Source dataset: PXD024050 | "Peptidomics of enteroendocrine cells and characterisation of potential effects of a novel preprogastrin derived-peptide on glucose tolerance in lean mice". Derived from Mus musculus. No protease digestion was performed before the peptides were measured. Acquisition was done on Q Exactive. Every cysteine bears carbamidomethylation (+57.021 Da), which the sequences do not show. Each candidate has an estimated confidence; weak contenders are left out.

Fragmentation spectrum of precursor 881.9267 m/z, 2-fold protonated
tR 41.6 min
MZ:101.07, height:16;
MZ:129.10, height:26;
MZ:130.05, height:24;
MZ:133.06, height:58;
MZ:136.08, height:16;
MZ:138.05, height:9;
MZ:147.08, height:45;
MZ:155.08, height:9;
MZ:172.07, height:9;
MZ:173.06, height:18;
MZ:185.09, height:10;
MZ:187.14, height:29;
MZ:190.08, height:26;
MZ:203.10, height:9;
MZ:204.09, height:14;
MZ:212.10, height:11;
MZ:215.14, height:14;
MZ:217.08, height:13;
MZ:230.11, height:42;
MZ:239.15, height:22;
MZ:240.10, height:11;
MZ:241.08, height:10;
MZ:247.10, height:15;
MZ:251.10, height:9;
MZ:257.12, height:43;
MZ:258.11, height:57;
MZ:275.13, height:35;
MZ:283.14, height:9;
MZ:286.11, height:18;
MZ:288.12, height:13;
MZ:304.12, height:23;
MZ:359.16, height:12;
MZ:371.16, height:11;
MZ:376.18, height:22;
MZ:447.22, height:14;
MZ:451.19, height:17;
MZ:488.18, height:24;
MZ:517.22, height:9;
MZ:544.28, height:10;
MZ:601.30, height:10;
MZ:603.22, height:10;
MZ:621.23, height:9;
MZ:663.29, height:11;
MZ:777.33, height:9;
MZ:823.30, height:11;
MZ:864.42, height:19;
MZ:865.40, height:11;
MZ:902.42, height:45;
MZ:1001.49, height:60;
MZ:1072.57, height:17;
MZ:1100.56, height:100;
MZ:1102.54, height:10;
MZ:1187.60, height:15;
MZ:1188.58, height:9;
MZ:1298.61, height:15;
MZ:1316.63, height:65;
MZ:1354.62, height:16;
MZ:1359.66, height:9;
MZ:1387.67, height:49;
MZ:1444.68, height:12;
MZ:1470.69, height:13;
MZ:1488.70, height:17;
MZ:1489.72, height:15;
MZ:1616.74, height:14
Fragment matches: 147.08 y1 +Q, 275.13 y2 +Q, 376.18 y3 +T, 447.22 y4 +A, 663.29 y6 +SE, 215.14 b2 +TI, 902.42 b8, 1001.49 b9 +V, 1100.56 b10 +V, 1187.60 b11 +S, 1316.63 b12 +E, 1387.67 b13 +A, 1488.70 b14 +T, 130.05 y1-NH3, 257.12 y2-H2O, 258.11 y2-NH3, 359.16 y3-NH3, 1298.61 b12-H2O, 1470.69 b14-H2O, 187.14 a2, 1072.57 a10, 173.06 internal-DG, 212.10 internal-TQ-H2O, 217.08 internal-SE, 230.11 internal-TQ, 288.12 internal-SEA, 101.07 imm. Q
Proposed peptide: TIETRDGEVVSEATQQ (0.99)
Molecular formula: C71H119N21O31
Monoisotopic mass: 1761.8381 Da
Precursor mass error: +0.4 ppm
Share of listed intensity explained: 60%
Backbone bonds with an ion: 9 of 15
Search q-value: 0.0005
Observed mass: 1761.839 Da
Residues whose order the peaks leave open: T1-I2, E3-E8